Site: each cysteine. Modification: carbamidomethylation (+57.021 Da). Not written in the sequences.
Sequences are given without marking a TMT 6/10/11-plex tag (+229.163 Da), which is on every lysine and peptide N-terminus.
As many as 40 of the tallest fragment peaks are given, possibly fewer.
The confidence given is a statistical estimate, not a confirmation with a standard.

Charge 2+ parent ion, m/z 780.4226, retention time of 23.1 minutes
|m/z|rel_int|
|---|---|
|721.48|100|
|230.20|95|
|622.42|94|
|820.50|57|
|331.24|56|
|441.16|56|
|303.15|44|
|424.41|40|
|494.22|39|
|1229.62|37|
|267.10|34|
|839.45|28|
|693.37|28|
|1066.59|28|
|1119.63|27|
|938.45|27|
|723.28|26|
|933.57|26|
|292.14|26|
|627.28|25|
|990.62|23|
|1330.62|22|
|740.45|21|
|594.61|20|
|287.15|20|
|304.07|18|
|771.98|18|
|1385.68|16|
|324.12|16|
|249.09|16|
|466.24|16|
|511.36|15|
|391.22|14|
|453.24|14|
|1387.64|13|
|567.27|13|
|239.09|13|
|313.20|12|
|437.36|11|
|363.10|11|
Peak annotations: 287.15 y2-NH3; 303.15 a1; 331.24 b1; 441.16 y3; 466.24 a2; 494.22 b2; 622.42 b3; 627.28 y5; 693.37 a4 or b10++; 721.48 b4; 723.28 y6-NH3; 740.45 y6; 820.50 b5; 839.45 y7; 933.57 b6; 938.45 y8; 990.62 b7; 1066.59 y9; 1119.63 b8; 1229.62 y10; 1385.68 b10
First choice: TYQVVLGEHER
P(correct): 99%
Mods: only the fixed ones
Formula: C66[13C]4H111N18[15N]O21
Theoretical neutral mass: 1558.8306 Da
Precursor mass error: +0.0 ppm
Bonds covered: 9 of 10
Species: Mus musculus
Neutral mass: 1558.831 Da

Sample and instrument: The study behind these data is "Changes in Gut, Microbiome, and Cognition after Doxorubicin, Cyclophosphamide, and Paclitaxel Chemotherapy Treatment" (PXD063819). Species of origin: Mus musculus. Peptides were generated by digestion with trypsin. Spectra from Orbitrap Eclipse. Fragment m/z values are accurate only to about 0.5.